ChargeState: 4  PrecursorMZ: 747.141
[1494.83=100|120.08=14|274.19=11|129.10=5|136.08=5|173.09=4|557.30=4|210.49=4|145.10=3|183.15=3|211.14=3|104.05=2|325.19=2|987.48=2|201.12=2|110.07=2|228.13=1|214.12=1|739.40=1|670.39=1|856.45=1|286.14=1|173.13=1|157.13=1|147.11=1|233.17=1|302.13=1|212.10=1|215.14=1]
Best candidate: TALETVDGLFLNPLVGETKSDDIPADVR
Assignment confidence: about even
Measured neutral mass: 2984.535 Da
Interpreted peaks: 120.08 = imm. F; 274.19 = y2; 173.09 = b2; 557.30 = y5; 145.10 = a2; 325.19 = int(LNP); 987.48 = y9; 670.39 = y6; 856.45 = y16^2; 286.14 = int(DGL)

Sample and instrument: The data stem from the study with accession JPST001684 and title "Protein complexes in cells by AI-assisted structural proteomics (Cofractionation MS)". Organism of origin: Bacillus subtilis subsp. subtilis str. 168. Experimental condition: strain: 168. Proteolysis: trypsin. Tandem mass spectra were obtained on Q Exactive.